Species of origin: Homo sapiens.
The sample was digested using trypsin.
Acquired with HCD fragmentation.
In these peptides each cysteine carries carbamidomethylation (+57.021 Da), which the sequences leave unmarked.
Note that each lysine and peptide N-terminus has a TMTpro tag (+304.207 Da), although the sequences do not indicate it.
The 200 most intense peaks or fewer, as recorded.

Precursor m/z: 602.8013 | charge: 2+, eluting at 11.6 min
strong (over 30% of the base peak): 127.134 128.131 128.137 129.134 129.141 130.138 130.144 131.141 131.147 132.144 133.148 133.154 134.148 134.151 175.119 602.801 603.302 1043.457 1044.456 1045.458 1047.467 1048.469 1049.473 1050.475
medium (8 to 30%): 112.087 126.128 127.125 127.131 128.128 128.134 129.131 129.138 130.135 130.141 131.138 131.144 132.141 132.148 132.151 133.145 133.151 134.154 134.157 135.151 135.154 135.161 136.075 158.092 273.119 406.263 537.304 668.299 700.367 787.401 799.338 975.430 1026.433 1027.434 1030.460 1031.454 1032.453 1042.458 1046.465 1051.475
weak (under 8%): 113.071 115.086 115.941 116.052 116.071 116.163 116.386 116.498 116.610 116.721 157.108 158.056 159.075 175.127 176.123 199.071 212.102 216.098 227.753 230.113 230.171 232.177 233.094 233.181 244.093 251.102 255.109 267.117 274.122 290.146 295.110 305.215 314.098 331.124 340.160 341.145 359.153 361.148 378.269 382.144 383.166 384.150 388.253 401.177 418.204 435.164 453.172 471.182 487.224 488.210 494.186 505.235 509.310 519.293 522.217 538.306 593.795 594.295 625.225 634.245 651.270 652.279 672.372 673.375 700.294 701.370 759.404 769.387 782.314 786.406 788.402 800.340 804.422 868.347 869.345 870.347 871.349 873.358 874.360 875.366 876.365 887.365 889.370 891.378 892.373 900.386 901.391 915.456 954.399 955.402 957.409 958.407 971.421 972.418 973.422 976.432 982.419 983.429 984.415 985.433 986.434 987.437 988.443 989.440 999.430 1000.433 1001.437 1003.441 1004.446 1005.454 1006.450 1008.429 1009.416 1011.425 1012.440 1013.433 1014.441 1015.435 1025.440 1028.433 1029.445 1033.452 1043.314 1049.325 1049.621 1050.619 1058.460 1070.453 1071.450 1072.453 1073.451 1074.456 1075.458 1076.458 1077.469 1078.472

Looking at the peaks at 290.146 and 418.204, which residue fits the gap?
The residue mass of glutamine (Q) is 128.059, which matches the gap of 128.058.

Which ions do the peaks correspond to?
mz,ion
175.119,y1+ +R
290.146,y2+ +D
418.204,y3+ +Q
505.235,y4+ +S
668.299,y5+ +Y
799.338,y6+ +M
406.263,b1+ +T
537.304,b2+ +M
700.367,b3+ +Y
787.401,b4+ +S
915.456,b5+ +Q
157.108,y1-H2O+
158.092,y1-NH3+
273.119,y2-NH3+
401.177,y3-NH3+
487.224,y4-H2O+
488.210,y4-NH3+
651.270,y5-NH3+
782.314,y6-NH3+
519.293,b2-H2O+
769.387,b4-H2O+
378.269,a1+
509.310,a2+
672.372,a3+
759.404,a4+
593.795,precursor-H2O++
602.801,precursor++
331.124,SQD internal
382.144,MYS internal
494.186,YSQD internal
112.087,Imm-R-NH3
136.075,Imm-Y
305.215,intact tag
126.128,reporter ion
127.125,reporter ion
127.131,reporter ion
127.134,reporter ion
128.128,reporter ion
128.131,reporter ion
128.134,reporter ion
128.137,reporter ion
129.131,reporter ion
129.134,reporter ion
129.138,reporter ion
129.141,reporter ion
130.135,reporter ion
130.138,reporter ion
130.141,reporter ion
130.144,reporter ion
131.138,reporter ion
131.141,reporter ion
131.144,reporter ion
131.147,reporter ion
132.141,reporter ion
132.144,reporter ion
132.148,reporter ion
132.151,reporter ion
133.145,reporter ion
133.148,reporter ion
133.151,reporter ion
133.154,reporter ion
134.148,reporter ion
134.151,reporter ion
134.154,reporter ion
134.157,reporter ion
135.151,reporter ion
135.154,reporter ion
135.161,reporter ion
176.123,y1+ iso1
274.122,y2-NH3+ iso1
538.306,b2+ iso1
594.295,precursor-H2O++ iso1
603.302,precursor++ iso1
652.279,y5-NH3+ iso1
673.375,a3+ iso1
701.370,b3+ iso1
788.402,b4+ iso1
800.340,y6+ iso1

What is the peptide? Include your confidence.
TMYSQDR
Confidence: 0.99
Other candidates: -

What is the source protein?
Small ribosomal subunit protein mS22 (MRPS22, P82650), residues 217 to 223.

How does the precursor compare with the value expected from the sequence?
The calculated m/z equals 602.8012; accordingly, the error equals +0.2 ppm.

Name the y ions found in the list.
y1, y2, y3, y4, y5 and y6.

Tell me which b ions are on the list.
b1, b2, b3, b4 and b5.